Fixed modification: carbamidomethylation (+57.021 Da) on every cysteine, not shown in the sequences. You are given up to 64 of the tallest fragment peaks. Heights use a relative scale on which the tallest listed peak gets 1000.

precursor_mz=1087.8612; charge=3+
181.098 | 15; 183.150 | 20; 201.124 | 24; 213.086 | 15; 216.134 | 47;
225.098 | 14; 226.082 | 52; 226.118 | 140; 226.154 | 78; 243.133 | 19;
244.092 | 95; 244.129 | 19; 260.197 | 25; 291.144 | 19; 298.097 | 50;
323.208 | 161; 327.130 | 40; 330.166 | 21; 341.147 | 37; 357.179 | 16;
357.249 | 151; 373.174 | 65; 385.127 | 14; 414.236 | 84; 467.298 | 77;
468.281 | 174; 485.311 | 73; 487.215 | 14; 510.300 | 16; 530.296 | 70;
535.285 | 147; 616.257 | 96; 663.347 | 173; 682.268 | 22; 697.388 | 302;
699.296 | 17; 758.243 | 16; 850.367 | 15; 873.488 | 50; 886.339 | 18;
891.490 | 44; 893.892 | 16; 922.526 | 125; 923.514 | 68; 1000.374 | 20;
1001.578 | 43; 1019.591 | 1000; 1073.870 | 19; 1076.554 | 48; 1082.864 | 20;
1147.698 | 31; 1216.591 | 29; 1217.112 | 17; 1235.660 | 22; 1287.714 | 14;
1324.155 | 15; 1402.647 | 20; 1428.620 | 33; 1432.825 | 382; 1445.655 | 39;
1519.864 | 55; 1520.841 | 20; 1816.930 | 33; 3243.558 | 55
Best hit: [+43.0058]-SLENETLNKEEDCHSPTSKPPKPDQPLK
How sure: 0.90
Modifications: carbamylation on the N-terminus; Theoretical neutral mass: 3260.5619 Da; Backbone bonds with an ion: 15 of 27; Source protein: Eukaryotic translation initiation factor 4B (EIF4B, P23588); Residues: 445-472; Taxon: Homo sapiens; Neutral mass: 3260.562 Da
Annotated peaks: {"213.09": "internal PD", "216.13": "a2", "225.10": "internal HS", "226.08": "internal EN-H2O", "226.12": "b2-H2O", "226.15": "internal KP", "243.13": "internal LE", "244.09": "internal EN", "244.13": "b2", "260.20": "y2", "298.10": "internal CH", "323.21": "internal KPP", "341.15": "internal PDQ", "357.18": "internal LEN", "357.25": "y3", "373.17": "b3", "385.13": "internal CHS", "414.24": "internal PTSK", "467.30": "y4-H2O", "468.28": "y4-NH3", "485.31": "y4", "487.22": "b4", "510.30": "y9++", "535.29": "internal PPKPD", "616.26": "b5", "663.35": "internal PPKPDQ", "697.39": "y6", "699.30": "b6-H2O", "922.53": "y8", "1001.58": "y9-H2O", "1019.59": "y9", "1147.70": "y10", "1216.59": "y21++", "1428.62": "b12-NH3", "1432.83": "y13", "1445.66": "b12", "1519.86": "y14", "1816.93": "y16"}

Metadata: Organism of origin: Homo sapiens. The sample: strain: SupT1; material: Flag immunoprecipitate from cell lysate. The peptides result from digestion with trypsin. Measured on Q Exactive. The peak lists were processed by MaxQuant, which moves fragments of known charge to their 1+ m/z.